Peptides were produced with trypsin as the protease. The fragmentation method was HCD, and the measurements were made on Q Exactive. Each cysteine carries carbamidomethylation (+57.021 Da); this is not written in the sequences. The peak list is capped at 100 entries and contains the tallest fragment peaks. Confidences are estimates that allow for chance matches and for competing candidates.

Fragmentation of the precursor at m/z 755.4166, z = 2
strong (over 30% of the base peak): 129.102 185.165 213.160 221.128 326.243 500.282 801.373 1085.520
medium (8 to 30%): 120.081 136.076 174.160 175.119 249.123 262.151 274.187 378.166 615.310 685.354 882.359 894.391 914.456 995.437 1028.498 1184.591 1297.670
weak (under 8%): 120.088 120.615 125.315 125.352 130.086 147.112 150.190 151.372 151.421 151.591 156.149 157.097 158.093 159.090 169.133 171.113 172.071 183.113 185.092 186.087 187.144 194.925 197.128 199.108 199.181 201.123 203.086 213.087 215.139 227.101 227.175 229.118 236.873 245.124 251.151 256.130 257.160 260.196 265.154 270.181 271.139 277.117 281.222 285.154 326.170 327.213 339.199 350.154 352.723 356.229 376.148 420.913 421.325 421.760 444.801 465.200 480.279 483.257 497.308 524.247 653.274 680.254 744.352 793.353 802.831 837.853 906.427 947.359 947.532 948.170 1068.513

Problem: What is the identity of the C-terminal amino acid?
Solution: R, arginine.

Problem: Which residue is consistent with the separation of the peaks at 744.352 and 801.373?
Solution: The separation is 57.021, consistent with glycine (G) at residue mass 57.021.

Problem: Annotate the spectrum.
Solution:
ion	m/z
y1 +R	175.119
y2 +V	274.187
y4 +PE	500.282
y5 +D	615.310
y6 +Q[Deamidated]	744.352
y7 +G	801.373
y8 +L	914.456
y9 +N	1028.498
y10 +G	1085.520
y11 +V	1184.591
y12 +L	1297.670
b2 +VI	213.160
b3 +L	326.243
y1-NH3	158.093
y2-NH3	257.160
y4-NH3	483.257
a2	185.165
int VG-CO	129.102
int VG	157.097
int LG	171.113
int GN	172.071
int DP-CO	185.092
int PE-CO	199.108
int IL-CO	199.181
int EV-CO	201.123
int DP	213.087
int PE	227.101
int IL	227.175
int EV	229.118
int LVG	270.181
int VGN	271.139
int GNL	285.154
int PEV	326.170

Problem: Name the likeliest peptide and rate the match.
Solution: VILVGNLGQ[Deamidated]DPEVR
Confidence: confident, 99%

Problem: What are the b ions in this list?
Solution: b2 and b3.

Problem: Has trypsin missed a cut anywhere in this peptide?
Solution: None were missed.

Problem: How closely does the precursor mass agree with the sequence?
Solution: Theoretical m/z 755.4172; mass error -0.8 ppm.

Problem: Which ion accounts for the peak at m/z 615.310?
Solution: The annotation at m/z 615.310 is y5, which stands for the last 5 residues (DPEVR), charge 1+.